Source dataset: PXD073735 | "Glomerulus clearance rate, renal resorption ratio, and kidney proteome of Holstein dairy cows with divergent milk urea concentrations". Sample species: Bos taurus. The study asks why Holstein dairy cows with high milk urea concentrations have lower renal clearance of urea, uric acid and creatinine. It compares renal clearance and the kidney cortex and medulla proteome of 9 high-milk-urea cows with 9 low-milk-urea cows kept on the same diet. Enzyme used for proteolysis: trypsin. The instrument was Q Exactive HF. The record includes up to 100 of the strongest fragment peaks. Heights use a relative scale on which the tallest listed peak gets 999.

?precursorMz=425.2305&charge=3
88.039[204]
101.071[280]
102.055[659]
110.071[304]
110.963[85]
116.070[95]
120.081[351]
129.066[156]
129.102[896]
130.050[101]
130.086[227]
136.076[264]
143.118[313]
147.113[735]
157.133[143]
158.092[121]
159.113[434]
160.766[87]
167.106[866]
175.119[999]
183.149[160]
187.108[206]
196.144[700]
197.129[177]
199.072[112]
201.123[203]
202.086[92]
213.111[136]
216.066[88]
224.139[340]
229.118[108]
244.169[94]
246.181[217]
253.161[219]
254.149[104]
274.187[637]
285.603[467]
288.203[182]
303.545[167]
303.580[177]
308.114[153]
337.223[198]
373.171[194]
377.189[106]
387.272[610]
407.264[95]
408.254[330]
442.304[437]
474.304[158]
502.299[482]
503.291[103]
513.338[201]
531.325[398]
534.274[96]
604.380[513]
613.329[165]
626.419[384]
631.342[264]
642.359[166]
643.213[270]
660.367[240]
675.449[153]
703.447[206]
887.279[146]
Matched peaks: {"175.12": "y1", "102.06": "immonium E", "387.27": "y3", "159.11": "a2", "531.33": "y5", "101.07": "immonium Q", "660.37": "y6", "187.11": "b2", "373.17": "b4", "288.20": "y2", "642.36": "y6-H2O", "474.30": "y4", "158.09": "y1-NH3"}
Possible peptides: {"SVEGLQEGSVLR": 0.99}
Modified residues: none; Molecular formula: C53H92N16O20; Mass error: +1.8 ppm; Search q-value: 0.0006; Protein: Clustered mitochondria protein homolog (CLUH, A0A3Q1LJJ5); Position in protein: 299-310; Measured neutral mass: 1272.670 Da